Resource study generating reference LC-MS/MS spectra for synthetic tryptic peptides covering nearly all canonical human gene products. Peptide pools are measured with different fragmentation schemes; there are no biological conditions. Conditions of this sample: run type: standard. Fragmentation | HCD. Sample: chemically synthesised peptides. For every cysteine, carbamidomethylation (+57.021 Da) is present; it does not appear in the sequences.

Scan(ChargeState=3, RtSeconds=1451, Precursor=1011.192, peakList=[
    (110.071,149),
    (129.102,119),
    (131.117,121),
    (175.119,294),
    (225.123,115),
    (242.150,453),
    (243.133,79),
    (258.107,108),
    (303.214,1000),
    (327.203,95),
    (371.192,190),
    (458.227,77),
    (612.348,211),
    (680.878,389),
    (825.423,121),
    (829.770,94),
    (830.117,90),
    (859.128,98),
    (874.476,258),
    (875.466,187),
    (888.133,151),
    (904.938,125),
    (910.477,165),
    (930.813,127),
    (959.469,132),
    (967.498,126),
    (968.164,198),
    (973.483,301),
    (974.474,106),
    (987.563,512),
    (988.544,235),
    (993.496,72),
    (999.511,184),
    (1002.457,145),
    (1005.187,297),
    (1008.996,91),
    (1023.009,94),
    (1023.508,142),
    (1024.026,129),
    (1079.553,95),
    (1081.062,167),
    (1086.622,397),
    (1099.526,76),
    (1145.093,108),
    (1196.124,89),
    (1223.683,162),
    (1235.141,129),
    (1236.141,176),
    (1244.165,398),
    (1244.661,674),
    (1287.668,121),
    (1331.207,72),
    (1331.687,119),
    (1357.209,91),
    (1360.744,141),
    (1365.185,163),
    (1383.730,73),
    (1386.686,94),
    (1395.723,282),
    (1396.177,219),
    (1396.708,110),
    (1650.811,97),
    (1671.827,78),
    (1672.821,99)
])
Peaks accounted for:
175.119  y1 +R
303.214  y2 +K
874.476  y7
987.563  y8 +I
1086.622  y9 +V
1223.683  y10 +H
612.348  y10^2
1360.744  y11 +H
680.878  y11^2
825.423  y14^2 +SSD
910.477  y16^2 +AV
1024.026  y18^2 +NI
1081.062  y19^2 +N
1145.093  y20^2 +K
1244.165  y22^2 +PT
1287.668  y23^2 +S
1331.207  y24^2 +S
1395.723  y25^2 +E
930.813  y25^3
242.150  b2 +IQ
371.192  b3 +E
458.227  b4 +S
1099.526  b10
1671.827  b16
904.938  b17^2 +H
973.483  b18^2 +H
1023.009  b19^2 +V
1079.553  b20^2 +I
1365.185  b25^2
1386.686  y25-18^2
225.123  b2-17
967.498  b9-18
1235.141  b23-17^2
1005.187  precursor-18^3
258.107  int(QE)
327.203  int(PTK)
110.071  H immonium
1023.508  b19^2 M+1
1244.661  y22^2 M+1
1672.821  b16 M+1
Candidate sequences: {"IQESSPTKNNIAVSSDHHVISQLQDKR": "99%"}
Chemical formula: C127H211N41O45
Theoretical neutral mass: 3030.5483 Da
Share of listed intensity explained: 74%
Order taken from the database: I1-Q2, P6-T7, A12-V13, S14-D16, S21-D25